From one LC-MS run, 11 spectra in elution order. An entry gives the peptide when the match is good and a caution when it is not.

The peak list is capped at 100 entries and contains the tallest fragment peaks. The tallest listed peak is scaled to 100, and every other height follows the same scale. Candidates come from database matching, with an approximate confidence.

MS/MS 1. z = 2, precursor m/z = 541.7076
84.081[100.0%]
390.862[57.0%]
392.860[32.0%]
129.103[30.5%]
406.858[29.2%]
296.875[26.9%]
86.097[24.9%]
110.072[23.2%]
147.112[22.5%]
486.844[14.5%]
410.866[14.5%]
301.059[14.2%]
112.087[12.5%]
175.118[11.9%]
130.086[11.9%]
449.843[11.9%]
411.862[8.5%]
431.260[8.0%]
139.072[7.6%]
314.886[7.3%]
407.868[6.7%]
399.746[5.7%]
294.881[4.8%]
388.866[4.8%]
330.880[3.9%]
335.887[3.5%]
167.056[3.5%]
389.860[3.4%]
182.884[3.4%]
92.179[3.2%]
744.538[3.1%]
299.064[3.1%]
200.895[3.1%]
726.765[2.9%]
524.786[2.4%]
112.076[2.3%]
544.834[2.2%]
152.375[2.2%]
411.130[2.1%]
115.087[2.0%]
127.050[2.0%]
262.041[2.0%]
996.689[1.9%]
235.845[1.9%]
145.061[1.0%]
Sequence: not identified

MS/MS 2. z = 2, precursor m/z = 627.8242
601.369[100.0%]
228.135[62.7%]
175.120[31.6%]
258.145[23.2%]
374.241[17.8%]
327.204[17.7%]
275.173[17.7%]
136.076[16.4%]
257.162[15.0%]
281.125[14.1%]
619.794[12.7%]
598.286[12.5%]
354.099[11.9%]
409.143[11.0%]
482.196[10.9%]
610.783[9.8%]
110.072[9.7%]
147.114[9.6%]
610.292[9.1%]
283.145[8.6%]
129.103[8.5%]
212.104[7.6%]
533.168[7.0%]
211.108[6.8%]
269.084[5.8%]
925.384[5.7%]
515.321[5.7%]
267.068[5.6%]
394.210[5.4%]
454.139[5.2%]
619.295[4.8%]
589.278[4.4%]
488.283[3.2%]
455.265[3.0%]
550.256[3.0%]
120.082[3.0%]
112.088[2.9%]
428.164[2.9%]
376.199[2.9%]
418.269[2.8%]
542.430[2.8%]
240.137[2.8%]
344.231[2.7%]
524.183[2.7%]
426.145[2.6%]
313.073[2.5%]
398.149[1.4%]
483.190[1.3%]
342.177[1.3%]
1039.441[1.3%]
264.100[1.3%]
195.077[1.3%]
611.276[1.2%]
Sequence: no reliable match

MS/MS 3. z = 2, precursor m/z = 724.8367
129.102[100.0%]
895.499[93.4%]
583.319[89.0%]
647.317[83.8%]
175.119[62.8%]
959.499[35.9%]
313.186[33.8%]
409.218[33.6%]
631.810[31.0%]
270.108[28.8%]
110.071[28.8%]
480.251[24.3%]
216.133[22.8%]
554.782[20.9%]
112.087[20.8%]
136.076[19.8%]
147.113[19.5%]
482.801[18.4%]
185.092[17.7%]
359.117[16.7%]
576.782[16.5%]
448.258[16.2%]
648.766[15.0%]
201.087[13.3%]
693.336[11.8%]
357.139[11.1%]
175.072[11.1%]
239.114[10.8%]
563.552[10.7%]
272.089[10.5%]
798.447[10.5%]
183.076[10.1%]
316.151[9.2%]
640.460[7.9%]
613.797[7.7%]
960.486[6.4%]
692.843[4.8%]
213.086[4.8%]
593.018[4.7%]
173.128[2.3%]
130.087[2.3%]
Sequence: no reliable match

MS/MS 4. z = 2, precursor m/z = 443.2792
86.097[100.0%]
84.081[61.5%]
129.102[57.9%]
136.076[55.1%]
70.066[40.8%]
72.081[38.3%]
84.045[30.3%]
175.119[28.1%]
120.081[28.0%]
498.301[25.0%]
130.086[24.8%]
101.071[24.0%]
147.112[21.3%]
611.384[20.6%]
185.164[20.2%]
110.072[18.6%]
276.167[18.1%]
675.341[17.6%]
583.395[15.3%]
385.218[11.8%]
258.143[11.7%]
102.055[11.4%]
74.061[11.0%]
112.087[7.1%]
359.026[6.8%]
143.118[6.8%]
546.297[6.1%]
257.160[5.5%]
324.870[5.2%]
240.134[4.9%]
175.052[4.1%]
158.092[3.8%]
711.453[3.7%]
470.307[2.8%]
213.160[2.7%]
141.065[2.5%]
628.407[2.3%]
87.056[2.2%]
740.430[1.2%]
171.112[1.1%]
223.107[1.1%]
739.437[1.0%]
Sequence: RVELLQK (tentative)
Peak identities: 72.081 is Imm-V, 84.045 is Imm-E-H2O, 84.081 is Imm-K-NH3, 86.097 is Imm-L/I, 101.071 is Imm-Q, 102.055 is Imm-E, 112.087 is Imm-R-NH3, 129.102 is y1-H2O, 130.086 is y1-NH3, 147.112 is y1, 257.160 is y2-H2O, 258.143 is y2-NH3, 385.218 is b3, 470.307 is a4, 498.301 is b4, 611.384 is b5, 711.453 is a6, 739.437 is b6

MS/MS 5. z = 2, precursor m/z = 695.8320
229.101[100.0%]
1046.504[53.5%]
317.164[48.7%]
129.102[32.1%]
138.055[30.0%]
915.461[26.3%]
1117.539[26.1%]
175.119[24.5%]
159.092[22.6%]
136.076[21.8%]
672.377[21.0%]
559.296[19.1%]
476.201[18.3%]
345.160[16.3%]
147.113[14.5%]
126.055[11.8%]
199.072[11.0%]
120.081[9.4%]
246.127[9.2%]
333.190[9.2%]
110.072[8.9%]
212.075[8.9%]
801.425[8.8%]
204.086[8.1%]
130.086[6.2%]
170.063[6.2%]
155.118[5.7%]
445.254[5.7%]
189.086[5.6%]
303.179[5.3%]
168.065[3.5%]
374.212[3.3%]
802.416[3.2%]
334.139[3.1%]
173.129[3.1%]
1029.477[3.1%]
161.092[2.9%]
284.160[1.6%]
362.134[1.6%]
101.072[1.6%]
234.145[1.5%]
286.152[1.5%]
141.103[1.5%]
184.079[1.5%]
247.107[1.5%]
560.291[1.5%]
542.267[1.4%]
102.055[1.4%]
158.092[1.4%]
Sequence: unidentified

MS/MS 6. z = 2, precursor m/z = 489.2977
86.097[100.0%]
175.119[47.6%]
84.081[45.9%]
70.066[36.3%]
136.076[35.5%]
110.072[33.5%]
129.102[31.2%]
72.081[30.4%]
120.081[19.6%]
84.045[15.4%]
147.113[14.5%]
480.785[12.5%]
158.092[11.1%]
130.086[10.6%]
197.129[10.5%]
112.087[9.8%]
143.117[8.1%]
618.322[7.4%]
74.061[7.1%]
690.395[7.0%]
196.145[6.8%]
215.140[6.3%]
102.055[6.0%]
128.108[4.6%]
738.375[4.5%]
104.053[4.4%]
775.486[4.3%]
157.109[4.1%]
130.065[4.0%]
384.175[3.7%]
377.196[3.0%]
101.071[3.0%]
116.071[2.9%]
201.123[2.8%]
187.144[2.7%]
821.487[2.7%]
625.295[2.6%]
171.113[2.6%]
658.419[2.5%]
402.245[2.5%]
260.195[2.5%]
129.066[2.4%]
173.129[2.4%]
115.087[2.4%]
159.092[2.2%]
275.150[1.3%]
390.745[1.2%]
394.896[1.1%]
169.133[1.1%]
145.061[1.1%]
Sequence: RYVLTGIR (tentative)
Peak identities: 72.081 is Imm-V, 74.061 is Imm-T, 86.097 is Imm-L/I, 112.087 is Imm-R-NH3, 136.076 is Imm-Y, 143.117 is int GI-CO, 157.109 is y1-H2O, 158.092 is y1-NH3, 171.113 is int GI, 175.119 is y1, 187.144 is int LT-CO, 197.129 is int LT-H2O, 215.140 is int LT, 402.245 is b7++, 480.785 is parent-NH3++, 658.419 is y6, 690.395 is b6, 821.487 is y7

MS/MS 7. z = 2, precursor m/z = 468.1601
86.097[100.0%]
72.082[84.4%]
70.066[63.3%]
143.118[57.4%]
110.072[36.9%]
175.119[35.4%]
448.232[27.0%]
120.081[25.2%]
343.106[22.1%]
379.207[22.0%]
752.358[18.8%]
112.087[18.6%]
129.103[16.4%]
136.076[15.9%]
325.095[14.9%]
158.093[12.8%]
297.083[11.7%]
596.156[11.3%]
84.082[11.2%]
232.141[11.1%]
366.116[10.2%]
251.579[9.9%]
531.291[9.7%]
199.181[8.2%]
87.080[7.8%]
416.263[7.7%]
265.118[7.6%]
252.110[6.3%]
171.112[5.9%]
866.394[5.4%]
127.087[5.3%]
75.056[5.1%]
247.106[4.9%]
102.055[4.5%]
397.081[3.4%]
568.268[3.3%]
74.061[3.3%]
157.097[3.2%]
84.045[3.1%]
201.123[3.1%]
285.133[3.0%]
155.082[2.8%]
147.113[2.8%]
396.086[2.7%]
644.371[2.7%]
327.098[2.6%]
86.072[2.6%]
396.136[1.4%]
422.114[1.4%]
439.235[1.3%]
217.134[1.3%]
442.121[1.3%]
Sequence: unassigned

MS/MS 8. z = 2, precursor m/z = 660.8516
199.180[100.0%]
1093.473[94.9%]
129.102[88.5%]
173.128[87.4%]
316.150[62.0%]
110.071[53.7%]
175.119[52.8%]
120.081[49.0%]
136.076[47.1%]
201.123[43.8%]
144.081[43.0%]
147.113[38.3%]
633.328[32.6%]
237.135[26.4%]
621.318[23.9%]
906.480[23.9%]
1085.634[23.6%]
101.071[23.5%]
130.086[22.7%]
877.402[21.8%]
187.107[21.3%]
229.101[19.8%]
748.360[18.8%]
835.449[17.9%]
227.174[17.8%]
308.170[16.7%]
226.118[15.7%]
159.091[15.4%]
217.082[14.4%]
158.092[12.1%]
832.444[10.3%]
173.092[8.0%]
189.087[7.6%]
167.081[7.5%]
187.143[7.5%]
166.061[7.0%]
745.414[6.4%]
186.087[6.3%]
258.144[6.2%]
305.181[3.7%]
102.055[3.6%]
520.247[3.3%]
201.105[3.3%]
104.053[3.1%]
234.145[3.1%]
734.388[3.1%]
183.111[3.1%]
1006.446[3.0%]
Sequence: SLDVATISQGTTK (leaning)
Peak identities: 101.071 is Imm-Q, 129.102 is y1-H2O, 130.086 is y1-NH3, 147.113 is y1, 173.128 is a2, 183.111 is b2-H2O, 201.123 is b2, 316.150 is b3, 621.318 is y6, 835.449 is y8, 906.480 is y9

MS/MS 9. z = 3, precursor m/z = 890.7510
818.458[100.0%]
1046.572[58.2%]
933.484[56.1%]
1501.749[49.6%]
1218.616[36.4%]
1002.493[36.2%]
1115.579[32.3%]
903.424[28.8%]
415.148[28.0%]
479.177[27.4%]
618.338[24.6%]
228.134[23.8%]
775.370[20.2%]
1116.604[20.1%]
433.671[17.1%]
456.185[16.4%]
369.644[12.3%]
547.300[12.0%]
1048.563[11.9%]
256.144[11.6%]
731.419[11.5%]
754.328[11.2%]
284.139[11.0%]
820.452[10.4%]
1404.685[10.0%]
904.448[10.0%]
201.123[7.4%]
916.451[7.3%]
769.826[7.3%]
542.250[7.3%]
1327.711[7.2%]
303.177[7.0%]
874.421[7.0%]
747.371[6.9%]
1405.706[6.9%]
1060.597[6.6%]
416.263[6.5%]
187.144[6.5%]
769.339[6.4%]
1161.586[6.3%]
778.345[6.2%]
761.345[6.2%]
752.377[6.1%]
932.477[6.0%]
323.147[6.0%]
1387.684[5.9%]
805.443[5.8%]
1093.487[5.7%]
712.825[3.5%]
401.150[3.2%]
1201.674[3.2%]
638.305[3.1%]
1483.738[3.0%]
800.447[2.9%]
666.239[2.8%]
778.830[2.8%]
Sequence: not identified

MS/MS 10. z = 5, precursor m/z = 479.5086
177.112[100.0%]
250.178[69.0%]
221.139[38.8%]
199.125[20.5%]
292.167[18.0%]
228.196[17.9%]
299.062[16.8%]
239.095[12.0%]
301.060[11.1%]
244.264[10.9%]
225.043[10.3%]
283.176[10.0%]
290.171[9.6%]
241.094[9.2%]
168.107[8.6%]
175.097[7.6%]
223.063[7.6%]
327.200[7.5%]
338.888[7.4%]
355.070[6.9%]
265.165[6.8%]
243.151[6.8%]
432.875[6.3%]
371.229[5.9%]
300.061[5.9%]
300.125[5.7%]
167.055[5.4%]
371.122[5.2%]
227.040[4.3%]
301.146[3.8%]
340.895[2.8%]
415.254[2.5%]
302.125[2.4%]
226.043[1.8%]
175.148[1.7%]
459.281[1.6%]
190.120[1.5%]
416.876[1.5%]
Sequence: none found

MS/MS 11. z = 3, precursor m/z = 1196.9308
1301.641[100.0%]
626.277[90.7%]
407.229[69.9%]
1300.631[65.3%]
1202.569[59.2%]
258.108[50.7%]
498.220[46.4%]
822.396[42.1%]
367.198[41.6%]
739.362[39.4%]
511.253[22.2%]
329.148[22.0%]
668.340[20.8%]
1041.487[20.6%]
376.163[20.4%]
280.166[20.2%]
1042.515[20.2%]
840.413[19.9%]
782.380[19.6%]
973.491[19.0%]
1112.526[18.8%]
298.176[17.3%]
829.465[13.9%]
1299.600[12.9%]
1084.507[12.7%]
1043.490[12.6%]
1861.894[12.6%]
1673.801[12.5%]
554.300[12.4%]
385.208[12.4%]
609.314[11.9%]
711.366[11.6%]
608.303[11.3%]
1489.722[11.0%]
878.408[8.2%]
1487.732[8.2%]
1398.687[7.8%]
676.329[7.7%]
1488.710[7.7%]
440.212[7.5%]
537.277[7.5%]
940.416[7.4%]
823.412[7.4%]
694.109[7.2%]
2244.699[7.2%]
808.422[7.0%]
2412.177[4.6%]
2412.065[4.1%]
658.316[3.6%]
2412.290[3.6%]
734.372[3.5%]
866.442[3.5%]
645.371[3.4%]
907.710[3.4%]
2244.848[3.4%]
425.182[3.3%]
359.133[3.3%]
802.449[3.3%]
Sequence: no confident match

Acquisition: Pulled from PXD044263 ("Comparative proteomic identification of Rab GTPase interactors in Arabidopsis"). The sample was taken from Arabidopsis thaliana. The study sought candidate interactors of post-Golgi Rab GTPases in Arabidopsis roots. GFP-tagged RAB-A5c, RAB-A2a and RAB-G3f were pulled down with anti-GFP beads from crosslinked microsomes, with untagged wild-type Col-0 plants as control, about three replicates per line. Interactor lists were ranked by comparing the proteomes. Liquid-grown seedling roots treated with NAA; DTSSP crosslinking, microsome solubilisation in CHAPS, anti-GFP magnetic bead co-IP; short SDS-PAGE, in-gel trypsin digestion; C18 nanoLC 60 min gradient, Q Exactive HF, top-12 HCD. Sample details: strain: Col-0; material: roots; treatment: naphthyl acetic acid; dose: 5 µM; time: 3 days after treatment (17 days growth); medium: 0.3x Murashige and Skoog, 1% sucrose, liquid; extract: anti-GFP co-immunoprecipitation of crosslinked microsomes. The protease used was trypsin.